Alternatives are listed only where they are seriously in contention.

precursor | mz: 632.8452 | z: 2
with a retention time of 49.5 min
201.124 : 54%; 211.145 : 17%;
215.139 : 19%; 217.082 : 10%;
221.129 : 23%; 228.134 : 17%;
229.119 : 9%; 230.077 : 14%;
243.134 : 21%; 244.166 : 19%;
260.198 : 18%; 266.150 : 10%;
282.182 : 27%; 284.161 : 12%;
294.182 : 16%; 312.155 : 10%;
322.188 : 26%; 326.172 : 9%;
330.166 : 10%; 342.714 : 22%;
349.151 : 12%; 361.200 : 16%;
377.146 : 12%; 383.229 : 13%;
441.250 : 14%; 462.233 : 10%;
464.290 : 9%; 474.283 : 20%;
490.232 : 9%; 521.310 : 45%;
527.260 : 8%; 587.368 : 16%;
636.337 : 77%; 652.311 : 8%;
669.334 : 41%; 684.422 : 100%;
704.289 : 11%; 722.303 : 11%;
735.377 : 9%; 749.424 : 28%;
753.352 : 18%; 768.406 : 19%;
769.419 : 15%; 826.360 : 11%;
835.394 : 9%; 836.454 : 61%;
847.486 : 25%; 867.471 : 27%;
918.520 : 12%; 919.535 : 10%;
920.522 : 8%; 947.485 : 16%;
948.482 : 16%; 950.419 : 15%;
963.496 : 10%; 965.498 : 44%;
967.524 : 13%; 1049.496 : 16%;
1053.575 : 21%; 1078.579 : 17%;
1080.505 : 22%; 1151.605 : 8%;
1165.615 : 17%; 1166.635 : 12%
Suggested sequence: VSLESLN[Deamidated]GGFLK
Posterior probability: 99%
PTMs: deamidation on N7
Calculated mass: 1263.6711 Da
Precursor mass error: +3.8 ppm
Explained intensity: 33%
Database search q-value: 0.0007
Protein match: Cartilage oligomeric matrix protein (LOC113521983, A0A6J1X888)
Position in protein: 85-96
Precursor neutral mass: 1263.676 Da
Residues whose order the peaks leave open: G9-F10, L11-K12
Peak annotations:
* 230.08 = internal N[Deamidated]GG
* 260.20 = y2
* 282.18 = b3-H2O
* 312.16 = internal SLE-H2O
* 330.17 = internal SLE
* 377.15 = internal N[Deamidated]GGF
* 464.29 = y4
* 521.31 = y5
* 636.34 = y6
* 749.42 = y7
* 836.45 = y8
* 947.49 = y9-H2O
* 948.48 = y9-NH3
* 965.50 = y9
* 1078.58 = y10
* 1165.62 = y11

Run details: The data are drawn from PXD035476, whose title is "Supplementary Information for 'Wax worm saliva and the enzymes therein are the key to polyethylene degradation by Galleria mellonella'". The material is from Galleria mellonella. Sample details: material: saliva; time: larva; medium: beeswax. The proteins underwent trypsin digestion. MS instrument: Q Exactive HF.